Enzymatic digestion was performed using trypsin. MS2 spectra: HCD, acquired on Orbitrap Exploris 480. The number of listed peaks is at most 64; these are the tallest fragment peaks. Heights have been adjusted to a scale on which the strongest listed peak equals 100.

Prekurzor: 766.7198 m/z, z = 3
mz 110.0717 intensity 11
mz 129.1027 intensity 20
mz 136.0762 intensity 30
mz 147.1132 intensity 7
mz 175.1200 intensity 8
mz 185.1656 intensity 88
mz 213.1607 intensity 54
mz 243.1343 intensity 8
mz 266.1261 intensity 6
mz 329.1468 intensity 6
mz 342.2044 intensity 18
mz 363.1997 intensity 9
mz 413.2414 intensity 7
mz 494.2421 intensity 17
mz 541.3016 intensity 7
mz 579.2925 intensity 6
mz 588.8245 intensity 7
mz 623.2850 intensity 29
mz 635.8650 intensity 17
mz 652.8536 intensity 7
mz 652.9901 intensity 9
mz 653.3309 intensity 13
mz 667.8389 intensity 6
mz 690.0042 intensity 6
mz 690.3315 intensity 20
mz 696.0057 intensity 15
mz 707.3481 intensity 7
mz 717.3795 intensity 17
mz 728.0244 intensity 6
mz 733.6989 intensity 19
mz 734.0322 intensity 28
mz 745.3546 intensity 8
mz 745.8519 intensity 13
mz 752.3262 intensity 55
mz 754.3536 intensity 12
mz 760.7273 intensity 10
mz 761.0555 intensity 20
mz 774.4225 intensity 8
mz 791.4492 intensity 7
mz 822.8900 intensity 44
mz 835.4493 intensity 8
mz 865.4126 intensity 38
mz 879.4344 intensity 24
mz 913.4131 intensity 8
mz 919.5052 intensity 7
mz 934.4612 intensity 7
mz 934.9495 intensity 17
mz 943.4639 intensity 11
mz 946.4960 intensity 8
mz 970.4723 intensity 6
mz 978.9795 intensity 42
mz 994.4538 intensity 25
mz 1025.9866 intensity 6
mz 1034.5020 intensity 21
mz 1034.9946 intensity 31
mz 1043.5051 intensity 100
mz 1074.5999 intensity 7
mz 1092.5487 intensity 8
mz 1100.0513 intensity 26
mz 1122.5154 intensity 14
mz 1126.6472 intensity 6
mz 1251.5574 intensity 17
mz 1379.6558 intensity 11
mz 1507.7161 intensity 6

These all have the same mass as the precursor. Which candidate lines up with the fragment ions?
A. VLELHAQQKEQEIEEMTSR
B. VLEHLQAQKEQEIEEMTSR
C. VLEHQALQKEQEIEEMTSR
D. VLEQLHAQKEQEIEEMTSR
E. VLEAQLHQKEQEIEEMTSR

E = VLEAQLHQKEQEIEEMTSR. Match counts for b and y ions: 23 for A, 23 for B, 23 for C, 23 for D and 28 for E.

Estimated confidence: 99%
Annotated peaks:
1043.5051,y17++
185.1656,a2
752.3262,y6
213.1607,b2
822.8900,y13++
978.9795,y16++
865.4126,y7
1034.9946,y17-NH3++
623.2850,y5
734.0322,y18+++ 13C
1100.0513,y18++
994.4538,y8
879.4344,y14++
1034.5020,y17-H2O++
690.3315,y11++
733.6989,y18+++
342.2044,b3
717.3795,b12++
494.2421,y4
934.9495,y15-NH3++
1251.5574,y10
696.0057,y17+++
1122.5154,y9
745.8519,y12-NH3++
754.3536,y12++
943.4639,y15++
1379.6558,y11
110.0717,imm. H
363.1997,y3
652.9901,y16+++
243.1343,internal LE
745.3546,y12-H2O++
774.4225,b7-NH3
175.1200,y1
413.2414,b4
934.4612,y15-H2O++
588.8245,b10++
791.4492,b7
652.8536,b11++
541.3016,b5
919.5052,b8
970.4723,y16-NH3++
1507.7161,y12
266.1261,internal HQ
329.1468,internal EAQ